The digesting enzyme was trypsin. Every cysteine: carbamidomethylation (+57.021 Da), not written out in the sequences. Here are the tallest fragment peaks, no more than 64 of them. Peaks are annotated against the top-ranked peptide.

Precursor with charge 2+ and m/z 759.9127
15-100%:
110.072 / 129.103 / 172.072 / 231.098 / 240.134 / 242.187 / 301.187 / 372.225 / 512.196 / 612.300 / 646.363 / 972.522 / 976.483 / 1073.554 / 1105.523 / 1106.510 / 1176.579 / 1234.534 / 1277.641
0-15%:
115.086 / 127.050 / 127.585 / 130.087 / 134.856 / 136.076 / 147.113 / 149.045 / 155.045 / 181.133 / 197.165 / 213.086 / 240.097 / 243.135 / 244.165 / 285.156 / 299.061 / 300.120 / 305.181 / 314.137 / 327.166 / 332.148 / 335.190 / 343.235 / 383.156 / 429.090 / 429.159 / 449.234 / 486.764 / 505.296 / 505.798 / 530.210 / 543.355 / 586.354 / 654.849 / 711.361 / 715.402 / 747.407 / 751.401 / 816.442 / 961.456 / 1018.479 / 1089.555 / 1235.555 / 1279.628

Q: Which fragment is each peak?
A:
ion	m/z
y1	147.113
y2	244.165
y3	301.187
y4	372.225
y6	586.354
y7	715.402
y8	816.442
y9	976.483
y10	1089.555
y11	1176.579
y12	1277.641
b2	242.187
b3	343.235
b5	543.355
y1-H2O	129.103
y1-NH3	130.087
parent-NH3(2+)	751.401
internal TET-H2O	314.137
internal TET	332.148

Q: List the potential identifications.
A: KITSICTETIAGPK, probability 99%